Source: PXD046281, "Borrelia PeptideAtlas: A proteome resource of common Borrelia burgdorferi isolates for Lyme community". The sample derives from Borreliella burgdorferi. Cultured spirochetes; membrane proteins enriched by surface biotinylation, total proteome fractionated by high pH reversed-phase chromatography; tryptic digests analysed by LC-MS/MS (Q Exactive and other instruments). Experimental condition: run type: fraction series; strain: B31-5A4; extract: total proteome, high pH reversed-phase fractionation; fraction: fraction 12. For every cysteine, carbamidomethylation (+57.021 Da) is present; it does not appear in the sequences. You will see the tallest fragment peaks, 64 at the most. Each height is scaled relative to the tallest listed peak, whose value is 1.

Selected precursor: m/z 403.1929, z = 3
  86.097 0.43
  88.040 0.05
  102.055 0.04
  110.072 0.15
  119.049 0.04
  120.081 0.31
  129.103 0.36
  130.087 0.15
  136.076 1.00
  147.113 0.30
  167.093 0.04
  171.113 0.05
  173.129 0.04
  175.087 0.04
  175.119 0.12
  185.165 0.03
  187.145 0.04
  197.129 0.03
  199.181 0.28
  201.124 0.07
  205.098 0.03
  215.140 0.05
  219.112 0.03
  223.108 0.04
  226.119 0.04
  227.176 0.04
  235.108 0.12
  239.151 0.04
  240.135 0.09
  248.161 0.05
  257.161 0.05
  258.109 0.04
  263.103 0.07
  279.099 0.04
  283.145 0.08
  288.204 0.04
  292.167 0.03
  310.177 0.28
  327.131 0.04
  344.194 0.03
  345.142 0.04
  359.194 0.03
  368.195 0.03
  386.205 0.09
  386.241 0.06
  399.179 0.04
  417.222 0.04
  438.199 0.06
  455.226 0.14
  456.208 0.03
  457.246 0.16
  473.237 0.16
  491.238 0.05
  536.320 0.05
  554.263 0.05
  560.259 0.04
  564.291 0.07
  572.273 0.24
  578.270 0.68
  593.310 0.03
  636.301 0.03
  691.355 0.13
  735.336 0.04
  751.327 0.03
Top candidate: KQESYN(deam)FYK (0.99)
Mods: deamidation on N6
Molecular formula: C56H78N12O18
Calculated monoisotopic mass: 1206.5557 Da
Backbone bonds with an ion: 7 of 8
Fragment assignments:
immonium Y 136.076
y1-H2O 129.103
b2-H2O^2 120.081
y1 147.113
y2 310.177
y4 572.273
b4 473.237
y3 457.246
y1-NH3 130.087
b4-H2O 455.226
int(N(deam)F-CO) 235.108
b2-NH3 240.135
b3 386.205
int(N(deam)F) 263.103
b2 257.161
y4-H2O 554.263
immonium E 102.055
int(QES-H2O) 327.131
int(QES) 345.142
b2-H2O 239.151
y5 735.336
int(QE) 258.109
int(YN(deam)) 279.099
y2-H2O 292.167
b5 636.301
b3-H2O 368.195
b4-NH3 456.208
b6 751.327